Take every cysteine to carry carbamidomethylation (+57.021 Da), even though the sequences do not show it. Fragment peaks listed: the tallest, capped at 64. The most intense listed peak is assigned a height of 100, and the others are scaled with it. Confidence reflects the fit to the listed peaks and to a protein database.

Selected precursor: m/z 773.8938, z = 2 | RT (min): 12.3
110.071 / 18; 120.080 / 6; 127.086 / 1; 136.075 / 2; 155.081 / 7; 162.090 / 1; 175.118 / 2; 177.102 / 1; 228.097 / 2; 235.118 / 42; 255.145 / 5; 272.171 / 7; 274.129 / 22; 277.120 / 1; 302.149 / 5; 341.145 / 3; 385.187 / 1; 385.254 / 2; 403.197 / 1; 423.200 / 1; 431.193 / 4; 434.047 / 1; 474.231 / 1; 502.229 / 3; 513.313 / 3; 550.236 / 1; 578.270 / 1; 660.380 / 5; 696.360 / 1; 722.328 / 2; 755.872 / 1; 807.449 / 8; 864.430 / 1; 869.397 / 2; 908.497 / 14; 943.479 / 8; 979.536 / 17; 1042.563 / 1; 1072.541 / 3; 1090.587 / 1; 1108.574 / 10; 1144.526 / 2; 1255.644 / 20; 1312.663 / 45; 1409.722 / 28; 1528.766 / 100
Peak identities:
mz,ion
175.118,y1 +R
272.171,y2 +P
385.254,y3 +L
513.313,y4 +Q
660.380,y5 +F
807.449,y6 +F
908.497,y7 +T
979.536,y8 +A
1108.574,y9 +E
1255.644,y10 +F
1312.663,y11 +G
1409.722,y12 +P
235.118,b2 +HP
255.145,y2-NH3
696.360,y12-H2O++
274.129,b3-H2O
550.236,b5-H2O
722.328,b7-H2O
869.397,b8-H2O
1144.526,b10-H2O
127.086,int PG-CO
155.081,int PG
277.120,int FE
302.149,int PGF
423.200,int FFQ
431.193,int PGFE
502.229,int PGFEA
110.071,imm(H)
120.080,imm(F)
Best candidate: HPGFEATFFQLPR
Match probability: 99%
Mods: none
Precursor error: +0.1 ppm
Measured neutral mass: 1545.773 Da

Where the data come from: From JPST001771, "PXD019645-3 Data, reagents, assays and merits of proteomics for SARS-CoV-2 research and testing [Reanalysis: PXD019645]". Recorded for this sample: material: cells. The digestion used trypsin. Spectrometer: Orbitrap Fusion Lumos.